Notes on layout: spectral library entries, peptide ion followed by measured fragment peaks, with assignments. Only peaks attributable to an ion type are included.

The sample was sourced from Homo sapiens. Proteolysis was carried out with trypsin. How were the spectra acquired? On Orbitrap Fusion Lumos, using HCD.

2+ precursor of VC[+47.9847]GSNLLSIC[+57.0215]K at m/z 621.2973
129.101 97 y(1)-H2O
147.112 150 y(1)
251.068 53 b(2)
307.142 458 y(2)
410.096 80 int. C[+47.9847]GSN
420.226 162 y(3)
428.248 53 int. SNLL
491.153 66 b(5)-H2O
492.138 51 b(5)-NH3
507.257 999 y(4)
509.164 129 b(5)
605.222 80 b(6)-NH3
718.305 65 b(7)-NH3
733.424 282 y(6)
735.330 49 b(7)
847.467 213 y(7)
934.495 79 y(8)
991.520 104 y(9)
1125.492 49 y(10)-NH3
1142.507 151 y(10)
Posterior probability: 90%

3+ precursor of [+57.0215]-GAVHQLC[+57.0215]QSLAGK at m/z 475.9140
129.101 333 y(1)-H2O
130.086 83 y(1)-NH3
133.042 415 C(cam) immonium
147.112 194 y(1)
158.091 999 a(2)
186.086 401 b(2)
186.123 98 y(2)-H2O
204.133 532 y(2)
237.133 357 int. VH
266.123 85 int. HQ
275.170 606 y(3)
275.639 112 b(5)²⁺
293.169 103 y(6)-H2O²⁺
365.191 151 int. VHQ
373.677 72 y(7)-NH3²⁺
382.189 82 y(7)²⁺
388.253 310 y(4)
422.211 118 b(4)
478.275 74 int. VHQL
550.270 360 b(5)
562.776 95 y(10)-NH3²⁺
571.289 396 y(10)²⁺
585.330 121 y(6)-H2O
586.316 398 y(6)-NH3
603.342 486 y(6)
612.310 208 y(11)-NH3²⁺
620.822 432 y(11)²⁺
635.356 87 a(6)
656.341 166 y(12)²⁺
663.352 468 b(6)
746.346 100 y(7)-NH3
763.371 449 y(7)
823.381 127 b(7)
876.454 216 y(8)
987.486 114 y(9)-NH3
1004.510 313 y(9)
Posterior probability: 85%

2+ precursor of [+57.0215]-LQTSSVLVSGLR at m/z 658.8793
143.117 999 a(1)
171.112 268 b(1)
175.118 78 y(1)
288.201 150 y(2)
299.170 342 b(2)
400.217 82 b(3)
432.255 87 y(4)
531.321 93 y(5)
644.406 151 y(6)
649.871 160 precursor-H2O²⁺
650.372 184 precursor-H2O²⁺ M+1
743.471 96 y(7)
768.415 64 b(7)-H2O
830.505 167 y(8)
917.536 279 y(9)
1018.584 972 y(10)
1129.614 110 y(11)-NH3
1146.632 139 y(11)
Posterior probability: 90%